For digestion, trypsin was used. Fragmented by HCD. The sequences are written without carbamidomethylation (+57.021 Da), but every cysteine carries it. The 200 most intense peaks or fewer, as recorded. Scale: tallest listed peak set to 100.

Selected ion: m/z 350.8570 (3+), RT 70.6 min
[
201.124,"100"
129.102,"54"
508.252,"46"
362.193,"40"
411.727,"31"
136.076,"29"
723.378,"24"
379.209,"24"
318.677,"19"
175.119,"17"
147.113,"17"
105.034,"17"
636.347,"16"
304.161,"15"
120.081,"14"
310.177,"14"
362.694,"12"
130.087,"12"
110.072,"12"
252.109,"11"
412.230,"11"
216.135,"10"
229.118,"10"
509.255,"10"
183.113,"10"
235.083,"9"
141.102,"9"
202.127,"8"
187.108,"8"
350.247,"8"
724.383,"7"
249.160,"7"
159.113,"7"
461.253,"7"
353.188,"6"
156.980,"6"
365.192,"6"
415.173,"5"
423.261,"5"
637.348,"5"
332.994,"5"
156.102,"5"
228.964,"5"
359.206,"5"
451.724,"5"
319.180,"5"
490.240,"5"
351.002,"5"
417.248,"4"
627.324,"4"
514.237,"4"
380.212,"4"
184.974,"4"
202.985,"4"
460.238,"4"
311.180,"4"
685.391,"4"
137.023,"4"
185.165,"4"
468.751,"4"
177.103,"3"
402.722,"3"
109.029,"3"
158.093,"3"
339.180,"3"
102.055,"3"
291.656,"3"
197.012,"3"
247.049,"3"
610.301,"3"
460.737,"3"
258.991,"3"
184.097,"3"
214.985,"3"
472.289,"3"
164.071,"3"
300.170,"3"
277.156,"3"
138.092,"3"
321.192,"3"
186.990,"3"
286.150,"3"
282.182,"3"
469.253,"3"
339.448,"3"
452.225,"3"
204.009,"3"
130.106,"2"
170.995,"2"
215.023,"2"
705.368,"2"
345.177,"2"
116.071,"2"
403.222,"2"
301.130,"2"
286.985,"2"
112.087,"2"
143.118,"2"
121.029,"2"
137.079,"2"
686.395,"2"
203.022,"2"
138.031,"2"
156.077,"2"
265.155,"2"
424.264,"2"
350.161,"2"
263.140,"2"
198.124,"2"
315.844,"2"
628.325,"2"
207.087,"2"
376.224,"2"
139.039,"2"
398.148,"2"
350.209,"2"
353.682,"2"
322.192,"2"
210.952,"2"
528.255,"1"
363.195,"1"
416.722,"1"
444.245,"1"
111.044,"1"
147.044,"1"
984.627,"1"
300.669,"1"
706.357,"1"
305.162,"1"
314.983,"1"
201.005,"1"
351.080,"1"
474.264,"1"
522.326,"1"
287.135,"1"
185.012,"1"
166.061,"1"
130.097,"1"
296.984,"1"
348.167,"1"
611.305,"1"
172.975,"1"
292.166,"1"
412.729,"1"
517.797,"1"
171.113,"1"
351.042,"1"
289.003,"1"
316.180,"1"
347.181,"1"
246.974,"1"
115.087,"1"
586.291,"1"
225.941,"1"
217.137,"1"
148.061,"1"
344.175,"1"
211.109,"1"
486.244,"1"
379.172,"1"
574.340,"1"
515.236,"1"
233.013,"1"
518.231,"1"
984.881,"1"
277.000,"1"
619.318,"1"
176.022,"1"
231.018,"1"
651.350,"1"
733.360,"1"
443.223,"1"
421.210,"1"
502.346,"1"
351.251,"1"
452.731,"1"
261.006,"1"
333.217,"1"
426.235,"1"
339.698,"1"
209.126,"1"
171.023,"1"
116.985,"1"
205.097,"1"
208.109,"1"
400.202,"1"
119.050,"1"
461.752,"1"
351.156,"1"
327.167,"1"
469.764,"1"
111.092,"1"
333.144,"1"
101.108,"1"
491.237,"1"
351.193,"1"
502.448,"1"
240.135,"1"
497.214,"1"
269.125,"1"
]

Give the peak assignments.
m/z 101.108: imm(K)
m/z 102.055: imm(E)
m/z 112.087: imm(R-NH3)
m/z 120.081: imm(F)
m/z 158.093: y1-NH3
m/z 159.113: internal-VS-CO
m/z 175.119: y1
m/z 177.103: internal-GF-CO
m/z 187.108: internal-VS
m/z 198.124: internal-SK-H2O
m/z 201.124: a2
m/z 202.127: a2 13C
m/z 205.097: internal-GF
m/z 211.109: b2-H2O
m/z 216.135: internal-SK
m/z 217.137: internal-SK 13C
m/z 229.118: b2
m/z 310.177: b3-H2O
m/z 311.180: b3-H2O 13C
m/z 318.677: y5(2+)
m/z 319.180: y5(2+) 13C
m/z 327.167: internal-SKE-H2O
m/z 345.177: internal-SKE
m/z 353.188: y6-H2O(2+)
m/z 353.682: y6-NH3(2+)
m/z 362.193: y6(2+)
m/z 362.694: y6(2+) 13C
m/z 363.195: y6(2+) 13C2
m/z 365.192: b7(2+)
m/z 379.209: y3
m/z 380.212: y3 13C
m/z 402.722: y7-H2O(2+)
m/z 403.222: y7-H2O(2+) 13C
m/z 411.727: y7(2+)
m/z 412.230: y7(2+) 13C
m/z 412.729: y7(2+) 13C2
m/z 444.245: internal-VSKE
m/z 490.240: y4-H2O
m/z 508.252: y4
m/z 509.255: y4 13C
m/z 619.318: y5-NH3
m/z 636.347: y5
m/z 637.348: y5 13C
m/z 705.368: y6-H2O
m/z 706.357: y6-NH3
m/z 723.378: y6
m/z 724.383: y6 13C

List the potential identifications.
DLVSKEGFR [secure, 99%]

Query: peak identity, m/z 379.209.
For m/z 379.209, the assignment is y3: the last 3 residues (GFR), charge 1+.

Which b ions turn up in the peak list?
b2 and b7.